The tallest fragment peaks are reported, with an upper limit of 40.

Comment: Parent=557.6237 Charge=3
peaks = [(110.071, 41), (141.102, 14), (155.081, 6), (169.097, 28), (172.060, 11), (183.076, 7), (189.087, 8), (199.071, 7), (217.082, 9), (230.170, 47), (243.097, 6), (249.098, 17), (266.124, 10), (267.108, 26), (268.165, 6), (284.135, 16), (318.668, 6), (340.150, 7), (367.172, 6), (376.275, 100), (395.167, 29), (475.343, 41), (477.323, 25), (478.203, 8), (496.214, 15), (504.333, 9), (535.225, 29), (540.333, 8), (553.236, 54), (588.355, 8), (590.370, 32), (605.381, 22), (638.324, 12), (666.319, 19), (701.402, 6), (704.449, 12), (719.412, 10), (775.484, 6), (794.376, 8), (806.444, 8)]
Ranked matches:
1. [+42.0106]-SHQTGIQASEDVK[+229.1629] [confident]
Elemental formula: C67[13C]4H116N19[15N]O26
Calculated mass: 1669.8474 Da
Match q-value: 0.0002
Protein's organism: Homo sapiens
Neutral mass: 1669.849 Da
Order not fixed by the main ion series: S1-H2
Assigned peaks: 376.28: y1, 553.24: b5, 230.17: tag ion, 475.34: y2, 110.07: imm. H, 590.37: y3, 395.17: b3, 535.23: b5-H2O, 267.11: b2, 666.32: b6, 249.10: b2-H2O, 496.21: b4, 638.32: a6, 719.41: y4, 266.12: int(HQ), 217.08: int(SE), 806.44: y5, 794.38: b7, 478.20: b4-H2O, 189.09: int(SE-CO), 199.07: int(SE-H2O), 367.17: a3, 701.40: y4-H2O

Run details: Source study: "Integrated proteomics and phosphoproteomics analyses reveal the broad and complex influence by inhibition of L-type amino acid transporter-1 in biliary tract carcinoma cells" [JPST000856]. Sample from Homo sapiens. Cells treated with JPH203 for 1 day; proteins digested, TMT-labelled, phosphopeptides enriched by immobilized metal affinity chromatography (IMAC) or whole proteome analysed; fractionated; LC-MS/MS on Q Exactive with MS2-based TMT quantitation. Proteolytic enzyme: trypsin. Spectrometer: Q Exactive.